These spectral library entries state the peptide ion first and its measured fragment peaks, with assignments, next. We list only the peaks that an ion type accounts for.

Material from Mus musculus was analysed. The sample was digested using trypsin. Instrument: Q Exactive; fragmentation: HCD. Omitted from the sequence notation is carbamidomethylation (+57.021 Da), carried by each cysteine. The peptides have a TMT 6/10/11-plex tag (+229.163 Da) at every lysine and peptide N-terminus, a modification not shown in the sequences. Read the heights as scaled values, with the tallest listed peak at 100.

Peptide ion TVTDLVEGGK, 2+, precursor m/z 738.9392
102.0554 3 Imm-E
217.0821 3 int. TD
230.1705 100 tag ion
303.2235 17 a1
316.1500 3 int. VTD
331.2184 37 b1
376.2770 23 y1
402.2918 12 a2
412.2773 3 b2-H2O
430.2872 20 b2
433.2977 7 y2
490.3194 44 y3
531.3331 7 b3
601.3487 8 y4-H2O
602.3311 3 y4-NH3
619.3639 25 y4
646.3622 77 b4
718.4326 19 y5
759.4466 18 b5
831.5143 25 y6
858.5138 15 b6
987.5534 9 b7
Match probability: 0.99

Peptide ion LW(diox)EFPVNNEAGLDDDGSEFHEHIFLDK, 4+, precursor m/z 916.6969
102.0554 4 Imm-E
110.0717 10 Imm-H
120.0811 36 Imm-F
169.1336 25 int. PV-CO
197.1285 9 int. PV
226.0823 9 int. NE-H2O
229.0932 14 int. NN
230.1703 29 tag ion
244.0929 9 int. NE
249.0984 5 int. HE-H2O
267.1087 5 int. HE
285.1344 3 int. FH
311.1714 14 int. PVN
315.1302 3 int. NEA
315.2589 5 a1
343.2541 9 b1
358.1360 9 int. NNE
376.2757 54 y1
414.1760 3 int. EFH
425.2142 6 int. PVNN
491.3029 13 y2
554.2579 6 int. PVNNE
561.3239 11 b2
604.3865 14 y3
662.3704 14 a3
690.3659 66 b3
707.8860 4 y9^2+
751.4547 32 y4
809.4390 21 a4
819.4242 4 b4-H2O
837.4343 100 b4
844.4358 9 y12^2+
864.5385 12 y5
901.9493 5 y13^2+
934.4886 9 b5
1001.5976 14 y6
1005.5599 7 a6
1016.9788 4 y15^2+
1033.5564 22 b6
1130.6461 6 y7
1147.5983 5 b7
1267.7006 3 y8
Match probability: 0.90

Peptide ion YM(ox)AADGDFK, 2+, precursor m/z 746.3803
120.0811 2 Imm-F
136.0760 3 Imm-Y
230.1704 100 tag ion
365.2389 54 a1
376.2759 27 y1
393.2340 28 b1
476.2709 16 b2-CH4SO
523.3450 65 y2
540.2704 4 b2
547.3084 11 b3-CH4SO
611.3073 1 b3
618.3452 6 b4-CH4SO
638.3684 1 y3
695.3931 29 y4
714.3823 43 precursor-CH4SO^2+
733.3723 25 b5-CH4SO
790.3907 1 b6-CH4SO
797.3732 2 b5
810.4224 5 y5
881.4610 5 y6
905.4211 21 b7-CH4SO
952.4983 7 y7
1035.5322 10 y8-CH4SO
Match probability: 0.99

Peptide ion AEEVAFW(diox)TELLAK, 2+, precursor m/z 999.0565
120.0811 14 Imm-F
230.1703 100 tag ion
273.2125 20 a1
301.2075 30 b1
302.1139 3 int. W(diox)T-H2O
320.1253 2 int. W(diox)T
366.1455 3 int. FW(diox)
376.2758 61 y1
402.2550 18 a2
430.2502 45 b2
437.1820 2 int. AFW(diox)
447.3131 47 y2
531.2982 26 a3
559.2929 87 b3
560.3970 22 y3
630.3663 14 a4
658.3607 43 b4
673.4812 15 y4
701.4027 4 a5
729.3985 37 b5
802.5234 5 y5
848.4727 3 a6
876.4673 13 b6
903.5715 6 y6
1066.5441 2 a7
1094.5393 7 b7
1104.6156 6 y7-NH3
1105.6185 7 y7-NH3 M+1
1121.6410 3 y7
1195.5898 3 b8
1268.7095 4 y8
1269.7137 5 y8 M+1
1324.6251 7 b9
1325.6301 9 b9 M+1
1339.7473 4 y9
1340.7507 6 y9 M+1
1437.7090 4 b10
Match probability: 0.90